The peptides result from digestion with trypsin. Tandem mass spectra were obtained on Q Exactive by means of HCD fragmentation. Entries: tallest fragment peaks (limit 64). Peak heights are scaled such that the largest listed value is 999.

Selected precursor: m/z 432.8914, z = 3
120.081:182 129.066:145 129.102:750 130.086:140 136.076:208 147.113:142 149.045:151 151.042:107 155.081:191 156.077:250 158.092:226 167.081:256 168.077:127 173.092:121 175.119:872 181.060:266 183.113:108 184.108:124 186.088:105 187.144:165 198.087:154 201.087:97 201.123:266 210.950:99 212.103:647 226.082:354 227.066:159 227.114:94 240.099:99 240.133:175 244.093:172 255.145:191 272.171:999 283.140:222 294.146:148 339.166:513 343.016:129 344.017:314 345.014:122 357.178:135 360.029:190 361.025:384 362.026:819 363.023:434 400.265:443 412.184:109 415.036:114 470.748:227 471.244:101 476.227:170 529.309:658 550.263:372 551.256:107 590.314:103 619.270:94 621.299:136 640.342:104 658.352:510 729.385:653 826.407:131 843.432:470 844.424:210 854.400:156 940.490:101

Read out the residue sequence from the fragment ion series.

The precursor ion (m/z 432.8914, charge 3+) has a neutral mass of 1295.652 Da.

Reading the y ions from the C-terminus, with water plus a proton (19.018) as the start:
y1 175.119: +156.101 = R
y2 272.171: +97.052 = P
y3 400.265: +128.094 = K
y4 529.309: +129.044 = E
y5 658.352: +129.043 = E
y6 729.385: +71.033 = A
y7 843.432: +114.047 = N
y8 940.490: +97.058 = P
How far from the last y ion to MH+? 356.17 = a gap that this step does not resolve

b ions read from the N-terminal end; the starting point is a proton (1.007):
b2 244.093: +243.086 = a gap (could be D + Q, or E + N, or G + W, in either order)
b3 357.178: +113.085 = L/I

That gives [gap 243.086]LPNAEEKPR; these steps do not settle the rest. L = Leu or Ile.

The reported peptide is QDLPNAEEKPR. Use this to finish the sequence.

QD weighs 243.086, for the gap of 243.086.
The whole peptide comes to 1295.647 Da, against 1295.652 measured.

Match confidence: 99%
Fragment annotation: [(175.119, "y1"), (272.171, "y2"), (400.265, "y3"), (529.309, "y4"), (658.352, "y5"), (729.385, "y6"), (843.432, "y7"), (940.490, "y8"), (470.748, "y8²⁺"), (244.093, "b2"), (357.178, "b3"), (158.092, "y1-NH3"), (255.145, "y2-NH3"), (640.342, "y5-H2O"), (826.407, "y7-NH3"), (226.082, "b2-H2O"), (227.066, "b2-NH3"), (339.166, "b3-H2O"), (550.263, "b5-H2O"), (621.299, "b6-H2O"), (173.092, "AE-CO internal"), (184.108, "PN-CO internal"), (186.088, "NA internal"), (201.087, "AE internal"), (212.103, "PN internal"), (283.140, "PNA internal"), (412.184, "PNAE internal")]